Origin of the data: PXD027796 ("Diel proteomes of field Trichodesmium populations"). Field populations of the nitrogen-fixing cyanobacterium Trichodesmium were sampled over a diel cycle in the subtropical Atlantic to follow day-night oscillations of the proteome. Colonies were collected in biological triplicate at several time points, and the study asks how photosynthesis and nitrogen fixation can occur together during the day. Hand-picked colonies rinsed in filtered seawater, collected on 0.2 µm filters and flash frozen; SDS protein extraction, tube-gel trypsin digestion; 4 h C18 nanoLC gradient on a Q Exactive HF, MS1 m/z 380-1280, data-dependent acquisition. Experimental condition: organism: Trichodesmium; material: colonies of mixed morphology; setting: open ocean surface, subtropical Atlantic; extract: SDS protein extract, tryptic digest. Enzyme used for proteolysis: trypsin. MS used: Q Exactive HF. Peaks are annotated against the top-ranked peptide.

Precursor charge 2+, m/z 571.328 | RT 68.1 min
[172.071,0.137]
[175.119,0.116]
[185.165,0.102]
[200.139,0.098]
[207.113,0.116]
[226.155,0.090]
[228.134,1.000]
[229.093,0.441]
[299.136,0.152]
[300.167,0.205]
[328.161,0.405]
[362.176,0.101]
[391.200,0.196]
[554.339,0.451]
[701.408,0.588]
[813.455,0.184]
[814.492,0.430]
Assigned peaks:
mz,ion
701.408,y6
554.339,y5
229.093,b3
814.492,y7
328.161,b4
300.167,a4
172.071,b2
175.119,y1
226.155,int PK
Candidate: [Carbamidomethyl]-GGGVIFGPKPR (confidence 0.75)
Observed mass: 1140.641 Da